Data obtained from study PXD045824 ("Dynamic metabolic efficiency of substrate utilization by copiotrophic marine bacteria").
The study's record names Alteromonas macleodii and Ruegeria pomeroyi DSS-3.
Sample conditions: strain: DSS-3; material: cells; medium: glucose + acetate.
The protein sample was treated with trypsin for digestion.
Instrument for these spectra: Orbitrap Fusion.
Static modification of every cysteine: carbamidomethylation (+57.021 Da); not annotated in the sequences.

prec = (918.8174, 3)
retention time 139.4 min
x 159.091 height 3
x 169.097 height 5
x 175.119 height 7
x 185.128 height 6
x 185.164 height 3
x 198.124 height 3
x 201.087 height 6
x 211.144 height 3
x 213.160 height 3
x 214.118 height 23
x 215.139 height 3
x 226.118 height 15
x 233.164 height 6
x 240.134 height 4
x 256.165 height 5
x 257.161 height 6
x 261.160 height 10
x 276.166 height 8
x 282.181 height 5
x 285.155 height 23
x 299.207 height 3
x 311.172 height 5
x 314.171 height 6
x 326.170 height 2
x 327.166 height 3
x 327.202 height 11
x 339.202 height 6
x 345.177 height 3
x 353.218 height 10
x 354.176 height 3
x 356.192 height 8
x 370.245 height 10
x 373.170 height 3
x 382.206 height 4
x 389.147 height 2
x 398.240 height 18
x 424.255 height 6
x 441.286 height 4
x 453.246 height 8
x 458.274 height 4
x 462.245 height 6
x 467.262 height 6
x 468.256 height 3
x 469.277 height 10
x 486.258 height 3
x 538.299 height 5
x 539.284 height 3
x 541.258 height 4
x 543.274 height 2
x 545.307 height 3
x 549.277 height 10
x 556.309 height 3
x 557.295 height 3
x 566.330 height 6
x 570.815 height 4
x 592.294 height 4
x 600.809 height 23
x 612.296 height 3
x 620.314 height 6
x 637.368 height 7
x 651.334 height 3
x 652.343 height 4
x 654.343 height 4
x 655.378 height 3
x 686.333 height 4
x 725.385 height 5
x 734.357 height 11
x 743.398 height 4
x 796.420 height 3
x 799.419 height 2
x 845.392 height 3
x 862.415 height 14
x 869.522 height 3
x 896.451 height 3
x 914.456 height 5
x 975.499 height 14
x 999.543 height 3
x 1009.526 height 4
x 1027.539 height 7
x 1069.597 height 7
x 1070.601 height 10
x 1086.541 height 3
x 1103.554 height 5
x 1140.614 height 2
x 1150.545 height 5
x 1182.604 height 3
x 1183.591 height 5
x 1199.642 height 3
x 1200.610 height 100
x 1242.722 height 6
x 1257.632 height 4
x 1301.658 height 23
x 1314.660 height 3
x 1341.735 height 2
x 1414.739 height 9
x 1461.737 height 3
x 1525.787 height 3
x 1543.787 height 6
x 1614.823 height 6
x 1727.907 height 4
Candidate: AAAALASVSDGILAELTPQLQNASWTR (99%)
Molecular formula: C120H196N34O40
Precursor mass error: -1.6 ppm
Intensity explained: 73%
Bond coverage: 22 of 26
Source protein: Glutamate--tRNA ligase 2 (gltX2, Q5LRH2)
Protein positions: 381-407
Annotated peaks:
m/z 159.091: W immonium
m/z 175.119: y1
m/z 185.128: internal AL
m/z 198.124: internal PQ-CO
m/z 201.087: internal AE
m/z 214.118: b3
m/z 215.139: internal LT
m/z 226.118: internal PQ
m/z 256.165: internal AAL
m/z 257.161: a4
m/z 276.166: y2
m/z 285.155: b4
m/z 314.171: internal LAE
m/z 327.166: internal TPQ
m/z 327.202: internal AAAL
m/z 339.202: internal PQL
m/z 345.177: internal ASVS
m/z 356.192: internal LQN
m/z 370.245: a5
m/z 373.170: internal SDGI
m/z 398.240: b5
m/z 462.245: y3
m/z 467.262: internal PQLQ
m/z 469.277: b6
m/z 538.299: b7-H2O
m/z 543.274: y9-H2O²⁺
m/z 549.277: y4
m/z 556.309: b7
m/z 592.294: y10-NH3²⁺
m/z 600.809: y10²⁺
m/z 620.314: y5
m/z 637.368: b8-H2O
m/z 651.334: y11²⁺
m/z 652.343: internal PQLQNA
m/z 655.378: b8
m/z 734.357: y6
m/z 845.392: y7-NH3
m/z 862.415: y7
m/z 896.451: b11-H2O
m/z 914.456: b11
m/z 975.499: y8
m/z 999.543: a12
m/z 1009.526: b12-H2O
m/z 1027.539: b12
m/z 1086.541: y9-NH3
m/z 1103.554: y9
m/z 1140.614: b13
m/z 1182.604: y10-H2O
m/z 1183.591: y10-NH3
m/z 1200.610: y10
m/z 1301.658: y11
m/z 1414.739: y12
m/z 1525.787: y13-H2O
m/z 1543.787: y13
m/z 1614.823: y14
m/z 1727.907: y15